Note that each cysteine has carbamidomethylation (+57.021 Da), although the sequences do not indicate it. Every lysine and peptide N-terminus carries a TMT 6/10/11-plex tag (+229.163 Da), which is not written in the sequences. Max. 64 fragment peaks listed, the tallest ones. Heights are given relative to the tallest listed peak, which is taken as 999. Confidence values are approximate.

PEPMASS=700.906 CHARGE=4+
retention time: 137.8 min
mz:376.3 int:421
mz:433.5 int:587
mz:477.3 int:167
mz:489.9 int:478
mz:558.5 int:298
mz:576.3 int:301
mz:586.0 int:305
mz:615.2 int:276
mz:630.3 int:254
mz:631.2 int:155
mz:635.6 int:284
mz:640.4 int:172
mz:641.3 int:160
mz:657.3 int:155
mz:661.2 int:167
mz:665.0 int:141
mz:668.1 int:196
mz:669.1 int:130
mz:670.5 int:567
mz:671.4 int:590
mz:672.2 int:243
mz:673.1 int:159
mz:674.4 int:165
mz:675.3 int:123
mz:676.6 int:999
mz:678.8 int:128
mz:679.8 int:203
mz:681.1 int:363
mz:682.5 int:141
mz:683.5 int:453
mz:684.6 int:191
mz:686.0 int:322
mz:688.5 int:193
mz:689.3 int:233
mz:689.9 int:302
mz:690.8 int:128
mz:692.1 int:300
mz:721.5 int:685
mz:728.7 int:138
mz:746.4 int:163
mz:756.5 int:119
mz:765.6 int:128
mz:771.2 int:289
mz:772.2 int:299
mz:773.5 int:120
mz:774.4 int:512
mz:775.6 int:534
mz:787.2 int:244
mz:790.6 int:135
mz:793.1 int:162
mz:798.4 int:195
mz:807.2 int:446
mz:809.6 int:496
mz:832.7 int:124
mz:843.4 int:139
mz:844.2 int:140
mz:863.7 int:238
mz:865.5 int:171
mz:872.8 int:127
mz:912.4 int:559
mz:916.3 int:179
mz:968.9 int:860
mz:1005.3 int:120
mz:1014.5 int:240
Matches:
1. VTTGSVPVSMATVIIHIPQYTK - 99%
Mods: only the fixed ones; Chemical formula: C122[13C]8H216N28[15N]2O35S; Backbone bonds with an ion: 13 of 21; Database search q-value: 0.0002; Source protein: Integrin alpha-2 (ITGA2, P17301); Location: 977-998; Taxon: Homo sapiens; Precursor neutral mass: 2799.595 Da; Stretches of unproven order: V1-V6, P7-V8, V13-I14, P18-Q19
Interpreted peaks:
376.3	y1
477.3	y2
489.9	y6++
558.5	y7++
630.3	b11++
640.4	y3
657.3	b5-H2O
676.6	y16+++
681.1	b12++
756.5	b6-H2O
774.4	b6
787.2	b14++
807.2	y12++
843.4	b15++ or a7
865.5	y5
872.8	y13++
912.4	b16++
916.3	y14++
968.9	b17++
1014.5	y16++

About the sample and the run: Taxonomy: Homo sapiens. The proteins had been digested by trypsin. The fragmentation method was CID, and the measurements were made on Orbitrap Fusion. Fragment tolerance: 0.5 m/z.